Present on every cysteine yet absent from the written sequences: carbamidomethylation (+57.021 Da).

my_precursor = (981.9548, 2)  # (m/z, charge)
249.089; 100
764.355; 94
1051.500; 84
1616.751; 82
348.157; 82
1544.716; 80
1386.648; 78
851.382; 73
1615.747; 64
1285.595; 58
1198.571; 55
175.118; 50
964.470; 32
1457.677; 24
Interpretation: M(+15.99)TVASATSFSLSPEYAER
How sure: probable, 90%
Mods: oxidation on M1
Precursor mass error: -4.6 ppm
Bond coverage: 12 of 17
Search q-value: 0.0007
Order not shown by the fragments: M1-T2, P13-E17
Explained peaks:
249.089; 100 [b2]
764.355; 94 [y6]
1051.500; 84 [y9]
1616.751; 82 [y15 M+1]
348.157; 82 [b3]
1544.716; 80 [y14]
1386.648; 78 [y12]
851.382; 73 [y7]
1615.747; 64 [y15]
1285.595; 58 [y11]
1198.571; 55 [y10]
175.118; 50 [y1]
964.470; 32 [y8]
1457.677; 24 [y13]

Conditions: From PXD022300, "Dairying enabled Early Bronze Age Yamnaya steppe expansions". Experimental condition: organism: Homo sapiens; material: dental calculus (ancient). enzyme=trypsin. Instrument | Q Exactive HF.